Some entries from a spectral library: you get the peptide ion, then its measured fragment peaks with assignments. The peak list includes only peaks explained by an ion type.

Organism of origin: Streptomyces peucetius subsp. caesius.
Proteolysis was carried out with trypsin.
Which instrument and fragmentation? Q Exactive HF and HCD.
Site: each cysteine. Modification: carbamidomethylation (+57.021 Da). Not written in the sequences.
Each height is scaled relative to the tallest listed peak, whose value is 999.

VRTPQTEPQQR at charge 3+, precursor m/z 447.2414
102.055	149 <imm. E>
175.119	173 <y1>
239.151	66 <b2-NH3>
256.177	76 <b2>
264.648	176 <y4²⁺>
286.150	72 <y2-NH3>
333.192	41 <b6-H2O²⁺>
357.224	111 <b3>
397.714	51 <b7-H2O²⁺>
413.225	81 <y3-H2O>
431.235	85 <y3>
511.271	55 <y4-NH3>
528.290	999 <y4>
582.330	171 <b5>
655.391	66 <a6>
657.324	70 <y5>
665.373	143 <b6-H2O>
683.382	105 <b6>
758.384	76 <y6>
P(correct): 0.99

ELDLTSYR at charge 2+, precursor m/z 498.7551
74.061	70 <imm. T>
84.045	120 <imm. E-H2O>
86.097	999 <imm. L/I>
88.040	65 <imm. D>
102.056	103 <a1>
112.087	34 <imm. R-NH3>
136.076	99 <imm. Y>
158.093	61 <y1-NH3>
175.119	394 <y1>
201.124	167 <int(LD-CO)>
215.139	300 <a2>
225.124	123 <b2-H2O>
229.118	61 <int(LD)>
243.134	37 <b2>
321.157	32 <y2-NH3>
338.182	54 <y2>
340.151	72 <b3-H2O>
425.215	169 <y3>
526.263	346 <y4>
639.347	124 <y5>
754.373	175 <y6>
P(correct): 0.99

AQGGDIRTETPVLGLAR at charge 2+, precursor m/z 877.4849
158.092	86 <y1-NH3>
169.134	40 <int(PV-CO)>
171.113	30 <int(LG)>
175.119	295 <y1>
183.077	32 <b2-NH3>
186.088	42 <int(QG)>
197.129	54 <int(PV)>
200.104	55 <b2>
229.131	64 <a3>
310.213	52 <int(PVL)>
399.239	36 <y4-NH3>
416.265	34 <y4>
529.348	27 <y5>
663.400	999 <y12²⁺>
698.368	47 <b7>
725.468	99 <y7>
826.515	127 <y8>
868.477	111 <prec-H2O²⁺>
868.972	139 <prec-NH3²⁺>
928.452	91 <b9>
955.561	45 <y9>
1029.509	59 <b10>
1056.608	128 <y10>
1195.679	45 <y11-NH3>
1225.614	52 <b12>
1395.715	29 <b14>
1579.849	50 <b16>
P(correct): 0.99

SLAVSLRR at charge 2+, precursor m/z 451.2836
72.081	348 <imm. V>
86.097	674 <imm. L/I>
112.087	135 <imm. R-NH3>
143.118	176 <int(AV-CO)>
157.109	45 <y1-H2O>
158.093	65 <y1-NH3>
171.113	47 <int(AV)>
173.129	999 <a2>
175.119	742 <y1>
183.113	35 <b2-H2O>
201.124	549 <b2>
272.160	226 <b3>
315.707	87 <y5²⁺>
351.224	198 <y6²⁺>
407.767	109 <y7²⁺>
427.275	36 <y3-NH3>
442.279	460 <prec-H2O²⁺>
514.311	158 <y4-NH3>
531.338	129 <y4>
613.377	118 <y5-NH3>
630.407	53 <y5>
684.416	170 <y6-NH3>
701.443	91 <y6>
727.444	63 <b7>
P(correct): 0.99

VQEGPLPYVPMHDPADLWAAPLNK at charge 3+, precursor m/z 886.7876
183.150	193 <int(PL-CO)>
211.108	429 <b2-NH3>
211.145	203 <int(PL)>
228.135	734 <b2>
233.130	275 <int(PY-CO)>
244.130	95 <y2-NH3>
253.094	110 <int(HD)>
261.124	425 <int(PY)>
261.156	369 <y2>
266.114	163 <int(EGP-H2O)>
284.125	140 <int(EGP)>
325.187	167 <int(PLN)>
357.175	139 <b3>
360.191	254 <int(PYV)>
366.158	94 <int(PMH)>
454.269	200 <y4-NH3>
471.295	999 <y4>
481.185	282 <int(PMHD)>
542.330	195 <y5>
613.363	182 <y6>
725.349	161 <int(PYVPMH)>
799.441	141 <y7>
838.419	192 <y15²⁺>
912.524	168 <y8>
1018.009	149 <y18²⁺>
1195.636	410 <y11>
1310.670	133 <y12>
1675.842	365 <y15>
P(correct): 0.99

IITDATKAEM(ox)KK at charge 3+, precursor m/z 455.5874
129.102	750 <y1-H2O>
130.087	170 <y1-NH3>
147.113	404 <y1>
199.181	999 <a2>
227.175	150 <b2>
288.119	183 <int(TDA)>
358.247	71 <y3-CH4SO>
389.168	68 <int(TDAT)>
422.244	79 <y3>
426.234	102 <y7²⁺>
461.753	195 <y8²⁺>
487.266	103 <y9-CH4SO²⁺>
519.265	98 <y9²⁺>
537.795	302 <y10-CH4SO²⁺>
560.788	123 <y10-H2O²⁺>
561.292	163 <y10-H2O²⁺ iso1>
569.793	514 <y10²⁺>
594.339	75 <y11-CH4SO²⁺>
604.316	81 <y5-H2O>
617.332	78 <y11-H2O²⁺>
622.325	172 <y5>
626.333	153 <y11²⁺>
686.417	83 <y6-CH4SO>
732.414	67 <y6-H2O>
750.419	115 <y6>
851.459	104 <y7>
1037.534	75 <y9>
P(correct): 0.99